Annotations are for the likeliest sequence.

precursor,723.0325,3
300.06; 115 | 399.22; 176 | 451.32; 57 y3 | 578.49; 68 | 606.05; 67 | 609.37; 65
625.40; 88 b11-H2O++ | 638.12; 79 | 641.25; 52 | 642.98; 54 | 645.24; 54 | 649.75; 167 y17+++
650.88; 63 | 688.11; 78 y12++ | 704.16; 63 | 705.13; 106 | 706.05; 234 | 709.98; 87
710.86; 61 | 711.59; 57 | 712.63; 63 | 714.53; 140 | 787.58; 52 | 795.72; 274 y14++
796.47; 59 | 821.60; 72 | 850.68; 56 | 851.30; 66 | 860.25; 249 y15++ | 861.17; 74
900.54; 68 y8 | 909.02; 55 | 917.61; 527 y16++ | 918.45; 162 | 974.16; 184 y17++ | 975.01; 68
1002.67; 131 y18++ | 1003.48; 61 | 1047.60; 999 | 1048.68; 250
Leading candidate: YGLDENTVDFIGHALALYR
Estimated probability: 0.99
Could also be: none close
Modified residues: none | Chemical formula: C99H147N25O30 | Theoretical neutral mass: 2166.0746 Da | Mass error: +0.5 ppm | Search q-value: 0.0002 | Precursor neutral mass: 2166.076 Da | Order not fixed by the main ion series: N6-T7, V8-I11, G12-A16, L17-R19

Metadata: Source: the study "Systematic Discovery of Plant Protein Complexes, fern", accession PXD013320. The sample was taken from Ceratopteris richardii. Sample conditions: run type: fraction series; material: frond extract; extract: native extract, size exclusion chromatography. Digestion was done with trypsin. The mass spectrometer was Orbitrap Fusion. Fragment masses are of low resolution, good to about 0.5 m/z.